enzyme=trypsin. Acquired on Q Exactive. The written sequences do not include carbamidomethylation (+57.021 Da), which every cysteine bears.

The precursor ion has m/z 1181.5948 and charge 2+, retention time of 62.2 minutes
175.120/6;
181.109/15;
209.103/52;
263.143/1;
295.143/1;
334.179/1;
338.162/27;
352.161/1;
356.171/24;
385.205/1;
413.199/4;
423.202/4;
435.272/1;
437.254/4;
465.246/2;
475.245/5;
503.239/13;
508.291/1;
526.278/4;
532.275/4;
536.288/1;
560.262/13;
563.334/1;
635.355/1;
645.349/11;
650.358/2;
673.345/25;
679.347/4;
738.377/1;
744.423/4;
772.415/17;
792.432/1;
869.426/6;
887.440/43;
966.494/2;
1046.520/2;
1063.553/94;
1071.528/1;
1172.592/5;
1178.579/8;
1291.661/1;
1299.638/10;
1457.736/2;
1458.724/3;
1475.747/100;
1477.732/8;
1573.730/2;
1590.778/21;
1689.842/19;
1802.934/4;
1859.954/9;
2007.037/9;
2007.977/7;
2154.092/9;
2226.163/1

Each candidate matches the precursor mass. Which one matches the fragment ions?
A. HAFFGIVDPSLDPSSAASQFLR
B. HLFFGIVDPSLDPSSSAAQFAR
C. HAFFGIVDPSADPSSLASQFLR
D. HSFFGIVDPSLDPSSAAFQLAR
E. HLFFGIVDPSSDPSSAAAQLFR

The answer is HAFFGIVDPSLDPSSAASQFLR, option A.

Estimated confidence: 99%
Ions assigned: y1 = 175.120; a2 = 181.109; b2 = 209.103; int FF = 295.143; b3-H2O = 338.162; b3 = 356.171; int GIVD = 385.205; int AFFG = 423.202; y3 = 435.272; int FFGI = 465.246; a4 = 475.245; b4 = 503.239; b5 = 560.262; y4 = 563.334; a6 = 645.349; y5 = 650.358; b6 = 673.345; y14++ = 738.377; a7 = 744.423; b7 = 772.415; y7 = 792.432; b8-H2O = 869.426; b8 = 887.440; y9 = 966.494; y10-NH3 = 1046.520; y10 = 1063.553; b10 = 1071.528; precursor-H2O++ = 1172.592; y11 = 1178.579; y12 = 1291.661; b12 = 1299.638; y14-H2O = 1457.736; y14-NH3 = 1458.724; y14 = 1475.747; y15 = 1590.778; y16 = 1689.842; y17 = 1802.934; y18 = 1859.954; y19 = 2007.037; y20 = 2154.092